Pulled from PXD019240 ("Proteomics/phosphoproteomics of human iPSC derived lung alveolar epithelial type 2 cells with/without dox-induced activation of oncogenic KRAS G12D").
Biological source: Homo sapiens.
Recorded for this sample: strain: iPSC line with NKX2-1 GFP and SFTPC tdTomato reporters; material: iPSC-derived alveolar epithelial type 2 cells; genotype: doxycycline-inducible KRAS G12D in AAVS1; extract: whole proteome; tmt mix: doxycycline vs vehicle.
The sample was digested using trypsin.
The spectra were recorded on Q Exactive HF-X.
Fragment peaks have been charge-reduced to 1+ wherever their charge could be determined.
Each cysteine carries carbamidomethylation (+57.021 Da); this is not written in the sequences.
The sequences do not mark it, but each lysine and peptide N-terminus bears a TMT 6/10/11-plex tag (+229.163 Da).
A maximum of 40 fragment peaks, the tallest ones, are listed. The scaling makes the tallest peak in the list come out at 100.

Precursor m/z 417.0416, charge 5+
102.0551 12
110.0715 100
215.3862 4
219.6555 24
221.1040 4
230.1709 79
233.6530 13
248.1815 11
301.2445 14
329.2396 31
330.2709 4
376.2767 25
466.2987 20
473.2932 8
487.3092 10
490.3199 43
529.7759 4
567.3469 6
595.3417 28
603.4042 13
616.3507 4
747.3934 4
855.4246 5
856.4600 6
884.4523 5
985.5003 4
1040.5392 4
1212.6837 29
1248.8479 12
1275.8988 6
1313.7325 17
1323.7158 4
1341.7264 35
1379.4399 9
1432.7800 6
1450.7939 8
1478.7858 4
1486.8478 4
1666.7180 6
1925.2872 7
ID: VHEMEKEHLNK 0.99
Modifications: only the fixed ones | Explained intensity: 82% | Backbone bonds with an ion: 9 of 10 | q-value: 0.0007 | Protein: Kinesin-1 heavy chain (KIF5B, P33176) | Protein positions: 680-690 | Observed mass: 2080.172 Da | Order taken from the database: M4-E5
Explained peaks: 102.06 (imm. E), 110.07 (imm. H), 230.17 (intact tag), 233.65 (b2^2), 301.24 (a1), 329.24 (b1), 376.28 (y1), 466.30 (b2), 473.29 (y2-NH3), 487.31 (internal EK), 490.32 (y2), 567.35 (a3), 595.34 (b3), 603.40 (y3), 616.35 (internal EKE), 747.39 (internal EMEK), 855.42 (b5), 1212.68 (b6), 1313.73 (a7), 1323.72 (b7-H2O), 1341.73 (b7), 1450.79 (a8), 1478.79 (b8), 1486.85 (y8)